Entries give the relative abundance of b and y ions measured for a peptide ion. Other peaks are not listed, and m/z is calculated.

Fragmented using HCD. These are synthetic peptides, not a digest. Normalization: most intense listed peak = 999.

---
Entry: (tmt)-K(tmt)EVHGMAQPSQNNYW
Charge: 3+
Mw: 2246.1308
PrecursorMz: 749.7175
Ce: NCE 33
m_z: [205.097, 358.739, 368.160, 408.273, 476.803, 505.313, 570.834, 587.428, 606.352, 670.381, 716.471, 718.908, 762.424, 815.539, 826.453, 883.475, 940.496, 952.598, 1140.660, 1211.697, 1339.756]
intensity: [70, 30, 90, 30, 110, 130, 220, 20, 370, 999, 30, 20, 70, 30, 40, 50, 50, 20, 10, 10, 40]
label: ["y1", "b2^2", "y2", "b3^2", "b4^2", "b5^2", "b6^2", "b1", "b7^2", "b8^2", "b2", "b9^2", "b10^2", "b3", "b11^2", "b12^2", "b13^2", "b4", "b6", "b7", "b8"]

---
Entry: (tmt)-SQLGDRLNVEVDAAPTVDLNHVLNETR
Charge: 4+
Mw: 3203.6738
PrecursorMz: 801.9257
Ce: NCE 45
m_z: [175.119, 276.167, 317.202, 405.209, 434.735, 443.751, 445.261, 519.252, 557.314, 558.345, 606.849, 615.366, 632.336, 671.370, 720.904, 730.393, 731.405, 778.418, 813.936, 849.455, 868.464, 886.494, 982.506, 1055.552, 1095.591, 1210.617, 1341.732, 1555.828]
intensity: [370, 430, 100, 30, 30, 50, 140, 130, 160, 110, 130, 20, 410, 350, 70, 200, 410, 999, 300, 180, 160, 20, 140, 30, 90, 70, 40, 50]
label: ["y1", "y2", "b1", "y3", "y7^2", "b6^2", "b2", "y4", "b8^2", "b3", "b9^2", "b4", "y5", "b10^2", "b11^2", "b5", "y6", "b12^2", "b13^2", "b14^2", "y7", "b6", "y8", "b18^2", "y9", "y10", "b10", "b12"]

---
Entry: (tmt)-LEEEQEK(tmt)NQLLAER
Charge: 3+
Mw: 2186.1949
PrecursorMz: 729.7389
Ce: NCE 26
m_z: [175.119, 600.867, 729.425, 730.382, 793.925, 850.467, 1007.049]
intensity: [10, 10, 100, 999, 10, 10, 20]
label: ["y1", "y8^2", "y6", "b4", "b9^2", "b10^2", "b13^2"]

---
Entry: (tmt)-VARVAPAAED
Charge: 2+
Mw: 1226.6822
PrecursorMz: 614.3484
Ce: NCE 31
m_z: [134.045, 263.087, 329.239, 334.124, 363.745, 412.271, 447.790, 483.308, 502.214, 547.830, 573.251, 726.482, 894.572, 899.458, 965.609]
intensity: [40, 60, 60, 50, 130, 40, 110, 260, 160, 999, 50, 100, 40, 80, 80]
label: ["y1", "y2", "b1", "y3", "b5^2", "b6^2", "b7^2", "b8^2", "y5", "b9^2", "y6", "b5", "b7", "y9", "b8"]

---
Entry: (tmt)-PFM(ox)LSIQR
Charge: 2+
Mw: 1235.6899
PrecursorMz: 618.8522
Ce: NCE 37
m_z: [175.119, 303.178, 416.262, 474.291, 503.294, 616.378, 621.327, 734.411, 821.443, 934.527, 1062.586]
intensity: [999, 67, 100, 355, 133, 300, 200, 211, 389, 144, 133]
label: ["y1", "y2", "y3", "b2", "y4", "y5", "b3", "b4", "b5", "b6", "b7"]

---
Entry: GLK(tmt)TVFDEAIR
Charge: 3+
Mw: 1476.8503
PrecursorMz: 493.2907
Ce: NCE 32
m_z: [171.113, 175.119, 264.689, 288.203, 315.213, 359.240, 488.283, 528.371, 603.310, 629.418, 654.380, 728.487, 750.378, 849.446, 950.494]
intensity: [60, 80, 20, 10, 40, 60, 220, 250, 170, 130, 60, 40, 999, 90, 50]
label: ["b2", "y1", "b3^2", "y2", "b4^2", "y3", "y4", "b3", "y5", "b4", "y9^2", "b5", "y6", "y7", "y8"]

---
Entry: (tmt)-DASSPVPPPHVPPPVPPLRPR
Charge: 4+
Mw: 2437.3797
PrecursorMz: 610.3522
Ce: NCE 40
m_z: [175.119, 272.172, 319.708, 345.197, 368.235, 416.234, 466.295, 503.266, 514.822, 519.312, 563.348, 590.298, 607.822, 612.882, 638.410, 657.356, 687.351, 729.938, 735.462, 778.465, 786.419, 826.991, 931.584, 1028.636, 1125.689]
intensity: [210, 60, 80, 170, 529, 170, 130, 230, 519, 110, 649, 999, 40, 50, 130, 90, 190, 110, 569, 70, 809, 40, 240, 140, 480]
label: ["y1", "y2", "y5^2", "b1", "y6^2", "b2", "y8^2", "b3", "y9^2", "y14^3", "y10^2", "b4", "b10^2", "y11^2", "y5", "b11^2", "b5", "y13^2", "y6", "y14^2", "b6", "y15^2", "y8", "y9", "y10"]

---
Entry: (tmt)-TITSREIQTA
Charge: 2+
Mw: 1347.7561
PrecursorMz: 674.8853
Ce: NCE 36
m_z: [191.103, 319.161, 331.218, 394.745, 444.302, 459.266, 515.808, 545.350, 579.838, 630.361, 632.382, 717.389, 788.483, 804.421, 905.469, 917.525, 1018.553, 1030.609, 1158.668]
intensity: [524, 150, 899, 450, 524, 624, 300, 475, 999, 649, 250, 75, 50, 175, 375, 50, 450, 100, 75]
label: ["y2", "y3", "b1", "b5^2", "b2", "b6^2", "b7^2", "b3", "b8^2", "b9^2", "b4", "y6", "b5", "y7", "y8", "b6", "y9", "b7", "b8"]